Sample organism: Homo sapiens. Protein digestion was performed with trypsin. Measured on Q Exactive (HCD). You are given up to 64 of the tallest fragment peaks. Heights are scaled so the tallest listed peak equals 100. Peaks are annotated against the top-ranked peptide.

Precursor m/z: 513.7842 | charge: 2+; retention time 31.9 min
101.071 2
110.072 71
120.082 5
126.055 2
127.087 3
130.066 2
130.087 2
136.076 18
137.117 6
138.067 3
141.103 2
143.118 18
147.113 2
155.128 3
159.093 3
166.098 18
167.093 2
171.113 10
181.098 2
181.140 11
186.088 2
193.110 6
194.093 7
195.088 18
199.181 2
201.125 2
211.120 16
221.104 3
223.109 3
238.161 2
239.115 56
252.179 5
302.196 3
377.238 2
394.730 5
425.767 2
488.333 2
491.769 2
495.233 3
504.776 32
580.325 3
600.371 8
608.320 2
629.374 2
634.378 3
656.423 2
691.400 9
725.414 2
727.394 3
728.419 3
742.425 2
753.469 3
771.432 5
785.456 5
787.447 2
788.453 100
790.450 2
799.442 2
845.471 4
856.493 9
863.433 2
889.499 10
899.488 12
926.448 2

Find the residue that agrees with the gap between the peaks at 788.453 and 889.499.
Delta = 101.046; match: threonine (T) (residue mass 101.048).

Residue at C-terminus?
R (arginine).

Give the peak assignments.
y7+ = 788.45, immonium H = 110.07, b2+ = 239.12, precursor-H2O++ = 504.78, a2+ = 211.12, y1+ = 181.14, y8+ = 889.50, y6+ = 691.40, y7-NH3+ = 771.43, y7++ = 394.73, b2-H2O+ = 221.10, internal PGGPW = 495.23, immonium W = 159.09, y5+ = 634.38, internal PGGPWI = 608.32

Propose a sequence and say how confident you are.
HTPGGPWIR[Label:13C(6)]
Est. probability: 99%
Lower-ranked matches: -

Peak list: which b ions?
b2.

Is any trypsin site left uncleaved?
No missed sites.

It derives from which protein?
Mannose-1-phosphate guanylyltransferase regulatory subunit alpha (GMPPA, Q96IJ6), residues 276 to 284.

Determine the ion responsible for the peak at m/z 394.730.
Peak m/z 394.730 -> y7++: the last 7 residues (PGGPWIR), charge 2+.